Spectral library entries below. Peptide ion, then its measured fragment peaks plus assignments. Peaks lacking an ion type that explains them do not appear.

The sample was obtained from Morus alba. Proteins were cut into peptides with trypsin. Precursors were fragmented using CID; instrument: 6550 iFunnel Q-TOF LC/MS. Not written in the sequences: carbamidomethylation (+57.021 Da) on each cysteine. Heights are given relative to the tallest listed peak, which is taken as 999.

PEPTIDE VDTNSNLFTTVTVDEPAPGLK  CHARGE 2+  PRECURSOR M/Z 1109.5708
414.27 748 y4
582.36 247 y6
631.26 446 b6
727.31 305 b7-NH3
744.35 302 b7
826.42 826 y8
925.50 253 y9
993.52 266 y19-H2O++
1026.54 999 y10
1100.55 362 parent-H2O++
1101.06 592 parent-NH3++
1125.61 298 y11
1192.58 334 b11
1226.66 386 y12
1327.72 937 y13
1474.77 701 y14
1636.78 189 b15
ID confidence: 99%

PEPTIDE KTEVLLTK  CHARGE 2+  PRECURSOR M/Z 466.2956
74.06 270 T immonium
101.11 187 a1
147.11 227 y1
212.14 350 b2-H2O
361.24 241 y3
457.78 999 parent-NH3++
474.33 129 y4
702.44 168 y6
803.49 581 y7
ID confidence: 98%